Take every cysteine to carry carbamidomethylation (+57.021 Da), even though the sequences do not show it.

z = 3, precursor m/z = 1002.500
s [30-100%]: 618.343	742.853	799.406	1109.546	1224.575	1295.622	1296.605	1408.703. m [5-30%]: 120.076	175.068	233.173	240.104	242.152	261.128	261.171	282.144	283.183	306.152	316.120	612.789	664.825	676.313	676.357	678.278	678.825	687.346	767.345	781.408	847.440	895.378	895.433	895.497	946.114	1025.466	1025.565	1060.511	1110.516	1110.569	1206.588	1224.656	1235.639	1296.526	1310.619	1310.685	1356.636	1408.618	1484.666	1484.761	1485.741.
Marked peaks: 612.789 -> y11++; 618.343 -> y6; 678.825 -> b13++; 742.853 -> b14++; 781.408 -> y7; 799.406 -> b15++; 847.440 -> b16-NH3++; 1109.546 -> y10; 1206.588 -> y23-H2O++; 1224.575 -> y11; 1295.622 -> y12; 1356.636 -> b13; 1408.703 -> y13
Assignment: FLSNNSDVHSLAAQLLADDVNYPTTTAK (strong)
Molecular formula: C131H205N35O46 | Monoisotopic mass: 3004.4778 Da | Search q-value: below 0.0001

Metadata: Experimental condition: organism: Schwanniomyces etchellsii; strain: CECT 11406; material: yeast cells. Cleavage enzyme: trypsin. Spectra from TripleTOF 6600+.